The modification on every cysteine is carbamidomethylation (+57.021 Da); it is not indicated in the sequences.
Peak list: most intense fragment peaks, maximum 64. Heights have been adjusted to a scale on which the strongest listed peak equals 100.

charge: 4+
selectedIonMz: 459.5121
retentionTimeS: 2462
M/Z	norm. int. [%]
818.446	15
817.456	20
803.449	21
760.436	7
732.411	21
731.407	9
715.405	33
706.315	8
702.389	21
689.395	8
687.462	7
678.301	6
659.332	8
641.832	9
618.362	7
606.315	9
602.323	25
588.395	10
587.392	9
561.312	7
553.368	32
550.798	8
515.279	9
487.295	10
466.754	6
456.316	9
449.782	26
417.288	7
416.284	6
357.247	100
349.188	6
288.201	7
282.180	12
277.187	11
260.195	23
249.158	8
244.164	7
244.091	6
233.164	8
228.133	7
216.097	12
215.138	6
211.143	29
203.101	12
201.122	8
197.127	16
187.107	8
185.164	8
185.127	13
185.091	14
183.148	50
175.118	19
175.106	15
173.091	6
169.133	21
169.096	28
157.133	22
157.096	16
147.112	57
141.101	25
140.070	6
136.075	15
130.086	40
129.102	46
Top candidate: APLADKKEETQAPVPLK
Estimated confidence: 0.99
Calculated monoisotopic mass: 1834.0200 Da
Precursor mass error: -0.4 ppm
Share of listed intensity explained: 39%
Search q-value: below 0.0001
Observed mass: 1834.019 Da
Residues the ladder does not order: A1-P2, A4-Q11
Annotation: [(147.112, "y1"), (260.195, "y2"), (357.247, "y3"), (456.316, "y4"), (553.368, "y5"), (277.187, "y5++"), (169.096, "b2"), (282.180, "b3"), (606.315, "b11++"), (641.832, "b12++"), (129.102, "y1-H2O"), (130.086, "y1-NH3"), (141.101, "a2"), (515.279, "int. KKEE")]

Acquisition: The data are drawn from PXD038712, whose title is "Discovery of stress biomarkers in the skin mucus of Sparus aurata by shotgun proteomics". The sample under study is from Sparus aurata. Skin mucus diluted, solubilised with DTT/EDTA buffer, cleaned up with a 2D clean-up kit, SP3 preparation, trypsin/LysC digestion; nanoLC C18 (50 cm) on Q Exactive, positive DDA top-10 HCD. Recorded for this sample: material: skin mucus; treatment: hypoxia. Cleaved with trypsin. Measurements were performed with Q Exactive as the instrument.